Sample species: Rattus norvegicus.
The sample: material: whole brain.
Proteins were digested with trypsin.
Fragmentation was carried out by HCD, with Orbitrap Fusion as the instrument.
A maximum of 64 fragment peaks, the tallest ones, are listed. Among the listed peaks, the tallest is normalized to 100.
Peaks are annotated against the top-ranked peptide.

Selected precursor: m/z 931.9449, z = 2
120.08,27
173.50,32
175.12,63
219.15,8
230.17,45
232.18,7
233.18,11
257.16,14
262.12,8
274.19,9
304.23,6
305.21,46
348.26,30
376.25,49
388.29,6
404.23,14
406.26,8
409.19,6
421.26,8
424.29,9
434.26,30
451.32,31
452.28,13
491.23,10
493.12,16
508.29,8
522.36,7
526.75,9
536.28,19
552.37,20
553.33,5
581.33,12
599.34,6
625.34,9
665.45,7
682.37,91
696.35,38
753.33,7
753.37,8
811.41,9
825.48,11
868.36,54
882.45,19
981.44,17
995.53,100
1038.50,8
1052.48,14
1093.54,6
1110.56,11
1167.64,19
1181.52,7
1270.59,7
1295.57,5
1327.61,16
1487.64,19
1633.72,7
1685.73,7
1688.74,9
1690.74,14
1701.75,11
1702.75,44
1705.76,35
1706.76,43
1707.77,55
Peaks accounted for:
mz,ion
175.12,y1
274.19,y2
421.26,y3
625.34,y5
682.37,y6
811.41,y7
882.45,y8
995.53,y9
1110.56,y10
1270.59,y11
1327.61,y12
1487.64,y13
376.25,b1
536.28,b2
753.33,b4
868.36,b5
981.44,b6
1052.48,b7
1181.52,b8
1295.57,b10
257.16,y2-NH3
404.23,y3-NH3
1093.54,y10-NH3
348.26,a1
508.29,a2
262.12,internal-GGF
409.19,internal-GGFF
493.12,internal-C(cam)GC(cam)D
120.08,immonium F
305.21,tag ion
Peptide candidates:
#1 (tmtpro)-AC(cam)GC(cam)DLAEGGFFVR (confident, 99%)
Modified residues: a TMTpro tag on the N-terminus, carbamidomethylation on C2 and carbamidomethylation on C4
Explained intensity: 54%
Backbone bonds with an ion: 13 of 13
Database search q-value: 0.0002
Organism: Rattus norvegicus
Measured neutral mass: 1861.875 Da
Residues whose order the peaks leave open: none